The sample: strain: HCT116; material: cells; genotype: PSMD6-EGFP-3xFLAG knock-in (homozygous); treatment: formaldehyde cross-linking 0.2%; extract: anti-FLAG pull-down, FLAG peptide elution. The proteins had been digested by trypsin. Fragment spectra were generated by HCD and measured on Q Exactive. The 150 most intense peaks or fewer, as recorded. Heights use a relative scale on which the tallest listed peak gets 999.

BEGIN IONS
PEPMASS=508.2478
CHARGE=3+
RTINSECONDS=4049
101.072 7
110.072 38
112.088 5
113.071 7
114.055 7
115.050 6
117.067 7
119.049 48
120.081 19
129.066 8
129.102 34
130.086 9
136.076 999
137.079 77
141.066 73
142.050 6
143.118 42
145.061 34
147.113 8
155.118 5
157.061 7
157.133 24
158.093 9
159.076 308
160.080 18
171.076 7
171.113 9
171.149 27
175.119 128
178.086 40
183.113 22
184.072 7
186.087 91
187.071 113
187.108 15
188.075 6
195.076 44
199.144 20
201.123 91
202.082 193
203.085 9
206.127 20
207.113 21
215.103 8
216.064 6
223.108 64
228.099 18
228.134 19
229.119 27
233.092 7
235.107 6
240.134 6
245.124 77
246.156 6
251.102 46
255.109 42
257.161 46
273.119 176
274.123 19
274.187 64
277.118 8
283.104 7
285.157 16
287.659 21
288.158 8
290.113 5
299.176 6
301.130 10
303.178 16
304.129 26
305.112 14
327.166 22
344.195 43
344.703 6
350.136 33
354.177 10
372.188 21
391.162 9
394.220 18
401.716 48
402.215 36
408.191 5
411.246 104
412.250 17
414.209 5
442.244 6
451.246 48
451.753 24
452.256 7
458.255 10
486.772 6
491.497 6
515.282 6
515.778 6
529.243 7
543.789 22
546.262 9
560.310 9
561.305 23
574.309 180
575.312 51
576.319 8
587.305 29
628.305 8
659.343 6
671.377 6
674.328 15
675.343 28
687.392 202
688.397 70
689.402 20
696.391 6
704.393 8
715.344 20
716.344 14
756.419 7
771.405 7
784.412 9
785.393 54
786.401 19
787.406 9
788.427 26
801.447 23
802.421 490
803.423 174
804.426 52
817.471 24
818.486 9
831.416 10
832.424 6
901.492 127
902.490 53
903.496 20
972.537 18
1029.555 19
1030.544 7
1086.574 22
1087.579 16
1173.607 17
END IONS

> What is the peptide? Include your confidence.
1. DAYSGGSVDLFHVR - very strong

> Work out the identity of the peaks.
H immonium 110.072 | R-NH3 immonium 112.088 | int(GG) 115.050 | int(SG-CO) 117.067 | F immonium 120.081 | Y immonium 136.076 | Y immonium isotope 137.079 | int(SG) 145.061 | y1-NH3 158.093 | a2 159.076 | a2 isotope 160.080 | y1 175.119 | int(SGG-H2O) 184.072 | b2 187.071 | int(SV) 187.108 | b2 isotope 188.075 | int(DL-CO) 201.123 | int(SGG) 202.082 | int(SGG) isotope 203.085 | y3^2+ 206.127 | int(AY-CO) 207.113 | int(VD) 215.103 | int(YS-CO) 223.108 | int(DL) 229.119 | int(YS-H2O) 233.092 | int(AY) 235.107 | int(YS) 251.102 | y2-NH3 257.161 | y2 274.187 | b3 350.136 | y3-NH3 394.220 | y3 411.246 | y3 isotope 412.250 | y8^2+ 486.772 | y9^2+ 515.282 | y9^2+ isotope 515.778 | y10^2+ 543.789 | y11^2+ 587.305 | y8 972.537 | y9 1029.555 | y10 1086.574 | y10 isotope 1087.579 | y11 1173.607

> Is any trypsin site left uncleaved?
None present.

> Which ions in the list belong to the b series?
b2 and b3.

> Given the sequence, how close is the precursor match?
We calculate m/z 508.2477, so the error is +0.2 ppm.